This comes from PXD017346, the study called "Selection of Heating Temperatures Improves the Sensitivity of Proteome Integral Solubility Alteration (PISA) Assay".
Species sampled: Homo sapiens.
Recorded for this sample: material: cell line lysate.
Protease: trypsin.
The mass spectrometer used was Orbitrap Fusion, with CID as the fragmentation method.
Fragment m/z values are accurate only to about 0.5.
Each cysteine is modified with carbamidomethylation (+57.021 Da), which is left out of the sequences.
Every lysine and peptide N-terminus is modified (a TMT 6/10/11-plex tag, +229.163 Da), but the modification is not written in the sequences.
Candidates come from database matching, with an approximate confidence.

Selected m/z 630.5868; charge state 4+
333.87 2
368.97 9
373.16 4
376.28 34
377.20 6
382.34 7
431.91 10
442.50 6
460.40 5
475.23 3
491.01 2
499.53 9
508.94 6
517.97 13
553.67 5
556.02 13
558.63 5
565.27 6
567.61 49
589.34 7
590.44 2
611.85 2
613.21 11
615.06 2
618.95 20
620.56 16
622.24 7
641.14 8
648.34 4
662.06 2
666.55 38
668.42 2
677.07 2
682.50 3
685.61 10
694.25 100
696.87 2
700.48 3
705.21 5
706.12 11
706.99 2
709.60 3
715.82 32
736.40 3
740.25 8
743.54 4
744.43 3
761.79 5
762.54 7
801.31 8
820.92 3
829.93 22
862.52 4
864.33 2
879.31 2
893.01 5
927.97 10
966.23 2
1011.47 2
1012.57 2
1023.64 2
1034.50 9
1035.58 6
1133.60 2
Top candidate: TSFTPVGDVFELNFM(+15.99)NVK
Assignment confidence: 99%
Modifications: oxidation on M15 | Monoisotopic mass: 2518.3183 Da | Precursor mass error: -0.1 ppm | Share of listed intensity explained: 61% | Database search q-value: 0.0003 | Source protein: Dolichyl-diphosphooligosaccharide--protein glycosyltransferase subunit 2 (RPN2, P04844) | Position in protein: 323-340 | Order taken from the database: T1-F3, P5-V6, G7-D8, N13-F14
Fragment assignments: 694.25 (y9++), 567.61 (b9++), 666.55 (b4), 376.28 (y1), 620.56 (y8++), 556.02 (y7++), 517.97 (b8++), 927.97 (y14++), 431.91 (b6++), 499.53 (y6++), 1034.50 (b8), 368.97 (y4++), 641.14 (b10++), 589.34 (y3), 1035.58 (b8 iso1), 377.20 (y1 iso1), 565.27 (b3), 743.54 (y10++), 648.34 (b4-H2O), 862.52 (b6), 475.23 (y2), 736.40 (y4), 1133.60 (b9), 590.44 (y3 iso1)